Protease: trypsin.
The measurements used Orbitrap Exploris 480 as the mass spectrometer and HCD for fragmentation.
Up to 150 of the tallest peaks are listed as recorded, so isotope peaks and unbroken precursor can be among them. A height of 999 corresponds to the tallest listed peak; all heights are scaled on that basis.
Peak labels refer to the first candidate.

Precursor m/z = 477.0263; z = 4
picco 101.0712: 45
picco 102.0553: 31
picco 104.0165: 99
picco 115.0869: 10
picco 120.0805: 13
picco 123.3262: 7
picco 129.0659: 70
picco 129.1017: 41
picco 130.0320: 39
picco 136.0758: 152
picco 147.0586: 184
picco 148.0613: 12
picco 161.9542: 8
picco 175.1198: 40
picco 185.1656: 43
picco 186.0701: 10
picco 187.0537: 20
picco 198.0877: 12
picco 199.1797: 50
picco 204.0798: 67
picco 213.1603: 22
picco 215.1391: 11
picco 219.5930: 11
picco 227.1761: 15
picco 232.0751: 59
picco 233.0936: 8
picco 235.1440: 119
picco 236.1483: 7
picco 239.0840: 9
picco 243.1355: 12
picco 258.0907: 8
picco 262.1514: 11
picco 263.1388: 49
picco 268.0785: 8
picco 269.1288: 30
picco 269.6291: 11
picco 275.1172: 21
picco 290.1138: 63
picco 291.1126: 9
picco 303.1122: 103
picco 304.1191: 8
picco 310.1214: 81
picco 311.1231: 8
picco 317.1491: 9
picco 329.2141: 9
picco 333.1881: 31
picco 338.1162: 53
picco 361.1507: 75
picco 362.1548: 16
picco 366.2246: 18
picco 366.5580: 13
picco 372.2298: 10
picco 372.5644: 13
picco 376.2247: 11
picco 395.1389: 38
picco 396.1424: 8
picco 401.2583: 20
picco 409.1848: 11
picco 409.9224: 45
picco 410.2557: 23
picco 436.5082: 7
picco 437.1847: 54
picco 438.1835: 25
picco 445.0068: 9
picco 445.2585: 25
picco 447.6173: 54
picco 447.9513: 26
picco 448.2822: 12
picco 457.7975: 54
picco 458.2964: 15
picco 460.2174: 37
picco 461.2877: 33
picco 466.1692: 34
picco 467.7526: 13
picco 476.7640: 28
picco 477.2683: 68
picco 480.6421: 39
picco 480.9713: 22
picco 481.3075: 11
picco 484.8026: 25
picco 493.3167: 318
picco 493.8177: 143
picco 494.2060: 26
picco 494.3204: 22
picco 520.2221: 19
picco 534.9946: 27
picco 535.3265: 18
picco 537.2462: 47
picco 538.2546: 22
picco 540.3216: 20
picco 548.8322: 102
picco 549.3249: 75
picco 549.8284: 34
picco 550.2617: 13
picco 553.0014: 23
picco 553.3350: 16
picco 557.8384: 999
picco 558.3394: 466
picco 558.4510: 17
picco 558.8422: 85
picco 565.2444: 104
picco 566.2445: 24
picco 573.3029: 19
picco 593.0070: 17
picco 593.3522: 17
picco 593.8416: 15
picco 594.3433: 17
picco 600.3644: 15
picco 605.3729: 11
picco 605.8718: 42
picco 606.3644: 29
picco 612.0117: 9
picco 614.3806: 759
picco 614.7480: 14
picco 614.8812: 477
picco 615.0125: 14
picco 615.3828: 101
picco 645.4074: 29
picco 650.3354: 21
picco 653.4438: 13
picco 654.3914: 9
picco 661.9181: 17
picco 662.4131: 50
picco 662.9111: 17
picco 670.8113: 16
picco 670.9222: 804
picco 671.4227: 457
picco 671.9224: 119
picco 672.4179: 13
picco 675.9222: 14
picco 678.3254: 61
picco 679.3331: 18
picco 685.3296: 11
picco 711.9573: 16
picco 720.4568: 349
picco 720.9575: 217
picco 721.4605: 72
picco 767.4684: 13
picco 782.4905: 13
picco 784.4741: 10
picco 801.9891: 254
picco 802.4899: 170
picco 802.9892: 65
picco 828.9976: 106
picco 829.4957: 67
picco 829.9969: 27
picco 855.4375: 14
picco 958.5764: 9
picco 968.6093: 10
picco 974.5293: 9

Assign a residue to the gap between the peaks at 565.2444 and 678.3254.
The gap is 113.0810, which matches leucine or isoleucine (L/I), residue mass 113.0841.

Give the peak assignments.
101.0712: a2
102.0553: imm(E)
129.0659: b2
136.0758: imm(Y)
175.1198: y1
185.1656: internal-VL-CO
199.1797: internal-LI-CO
204.0798: internal-GC[Propionamide]-CO
213.1603: internal-VL
215.1391: internal-IE-CO
227.1761: internal-LI
232.0751: internal-GC[Propionamide]
235.1440: internal-YV-CO
236.1483: internal-YV-CO isotope
243.1355: internal-IE
262.1514: y2
263.1388: internal-YV
275.1172: a3
303.1122: b3
310.1214: internal-C[Propionamide]Y-CO
311.1231: internal-C[Propionamide]Y-CO isotope
329.2141: y9+++
333.1881: y3
338.1162: internal-C[Propionamide]Y
372.2298: y10+++
372.5644: y10+++ isotope
376.2247: internal-YVL
395.1389: internal-GC[Propionamide]Y
396.1424: internal-GC[Propionamide]Y isotope
401.2583: y7++
409.9224: y11+++
410.2557: y11+++ isotope
437.1847: internal-C[Propionamide]YV
445.0068: y15++++
447.6173: y12+++
447.9513: y12+++ isotope
448.2822: y12+++ 2nd isotope
457.7975: y8++
458.2964: y8++ isotope
461.2877: y4
480.6421: y13+++
484.8026: y9-NH3++
493.3167: y9++
493.8177: y9++ isotope
494.2060: internal-GC[Propionamide]YV
494.3204: y9++ 2nd isotope
534.9946: y14+++
535.3265: y14+++ isotope
537.2462: a5
538.2546: a5 isotope
548.8322: y10-H2O++
549.3249: y10-NH3++
549.8284: y10-NH3++ isotope
557.8384: y10++
558.3394: y10++ isotope
558.8422: y10++ 2nd isotope
565.2444: b5
566.2445: b5 isotope
593.0070: y15+++
605.3729: y11-H2O++
605.8718: y11-NH3++
612.0117: y16+++
614.3806: y11++
614.8812: y11++ isotope
615.3828: y11++ 2nd isotope
645.4074: y6
650.3354: a6
661.9181: y12-H2O++
662.4131: y12-NH3++
662.9111: y12-NH3++ isotope
670.9222: y12++
671.4227: y12++ isotope
671.9224: y12++ 2nd isotope
672.4179: y12++ 3rd isotope
678.3254: b6
679.3331: b6 isotope
720.4568: y13++
720.9575: y13++ isotope
721.4605: y13++ 2nd isotope
784.4741: y7-NH3
801.9891: y14++
802.4899: y14++ isotope
802.9892: y14++ 2nd isotope
968.6093: y9-NH3

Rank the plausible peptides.
AGC[Propionamide]YVLIEALRAIKASR (prob. 90%)